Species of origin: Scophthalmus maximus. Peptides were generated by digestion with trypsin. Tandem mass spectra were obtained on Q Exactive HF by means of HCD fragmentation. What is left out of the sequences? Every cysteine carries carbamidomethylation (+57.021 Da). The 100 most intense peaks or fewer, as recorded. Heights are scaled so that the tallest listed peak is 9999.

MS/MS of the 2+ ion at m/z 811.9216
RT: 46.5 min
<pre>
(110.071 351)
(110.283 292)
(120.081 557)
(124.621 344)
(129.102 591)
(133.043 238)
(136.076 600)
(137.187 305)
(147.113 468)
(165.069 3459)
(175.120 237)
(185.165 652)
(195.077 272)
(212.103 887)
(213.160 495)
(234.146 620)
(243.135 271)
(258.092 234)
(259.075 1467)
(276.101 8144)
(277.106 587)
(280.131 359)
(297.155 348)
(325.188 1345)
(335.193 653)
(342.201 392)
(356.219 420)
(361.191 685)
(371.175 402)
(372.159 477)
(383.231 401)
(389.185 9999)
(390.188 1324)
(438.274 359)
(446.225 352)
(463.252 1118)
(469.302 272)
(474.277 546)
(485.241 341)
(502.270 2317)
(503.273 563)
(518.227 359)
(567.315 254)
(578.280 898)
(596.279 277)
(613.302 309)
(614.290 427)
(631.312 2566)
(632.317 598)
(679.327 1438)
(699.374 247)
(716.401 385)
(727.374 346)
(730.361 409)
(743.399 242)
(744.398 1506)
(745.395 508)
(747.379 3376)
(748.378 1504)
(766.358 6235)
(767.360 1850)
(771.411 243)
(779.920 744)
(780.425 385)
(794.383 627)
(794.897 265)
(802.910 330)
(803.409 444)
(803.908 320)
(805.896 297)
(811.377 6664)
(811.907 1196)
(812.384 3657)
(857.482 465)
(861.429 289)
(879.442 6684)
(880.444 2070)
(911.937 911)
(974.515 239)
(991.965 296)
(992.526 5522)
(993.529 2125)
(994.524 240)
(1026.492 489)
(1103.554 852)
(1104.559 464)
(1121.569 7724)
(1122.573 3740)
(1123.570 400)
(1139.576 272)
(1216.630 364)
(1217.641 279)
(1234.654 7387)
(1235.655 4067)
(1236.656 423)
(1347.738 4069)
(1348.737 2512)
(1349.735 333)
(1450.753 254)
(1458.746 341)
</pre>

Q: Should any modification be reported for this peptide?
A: Yes, the following: oxidation on M1.

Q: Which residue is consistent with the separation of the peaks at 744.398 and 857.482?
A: Measured gap 113.084 versus residue mass 113.084: a match to leucine or isoleucine (L/I).

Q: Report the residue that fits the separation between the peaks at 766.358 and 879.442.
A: Subtraction gives 113.084, which matches the residue mass of leucine or isoleucine (L/I) (113.084).

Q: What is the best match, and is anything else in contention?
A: M(+15.99)QLLEIISTDQTSK
Confidence: 99%

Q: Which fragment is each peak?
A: 129.102 = y1-H2O | 147.113 = y1 | 212.103 = b2-CH4SO | 234.146 = y2 | 243.135 = internal LE | 258.092 = b2-H2O | 259.075 = b2-NH3 | 276.101 = b2 | 277.106 = b2+i | 325.188 = b3-CH4SO | 335.193 = y3 | 356.219 = internal LLE | 361.191 = a3 | 371.175 = b3-H2O | 372.159 = b3-NH3 | 389.185 = b3 | 390.188 = b3+i | 438.274 = b4-CH4SO | 446.225 = y4-NH3 | 463.252 = y4 | 469.302 = internal LLEI | 474.277 = a4 | 485.241 = b4-NH3 | 502.270 = b4 | 503.273 = b4+i | 567.315 = b5-CH4SO | 578.280 = y5 | 613.302 = b5-H2O | 614.290 = b5-NH3 | 631.312 = b5 | 632.317 = b5+i | 679.327 = y6 | 716.401 = a6 | 727.374 = b6-NH3 | 744.398 = b6 | 745.395 = b6+i | 766.358 = y7 | 767.360 = y7+i | 779.920 = prec-CH4SO^2 | 780.425 = prec-CH4SO^2+i | 802.910 = prec-H2O^2 | 803.409 = prec-NH3^2 | 803.908 = prec-NH3^2+i | 857.482 = b7 | 861.429 = y8-H2O | 879.442 = y8 | 880.444 = y8+i | 974.515 = y9-H2O | 992.526 = y9 | 993.529 = y9+i | 1103.554 = y10-H2O | 1104.559 = y10-H2O+i | 1121.569 = y10 | 1122.573 = y10+i | 1123.570 = y10+2i | 1234.654 = y11 | 1235.655 = y11+i | 1236.656 = y11+2i | 1347.738 = y12 | 1348.737 = y12+i | 1349.735 = y12+2i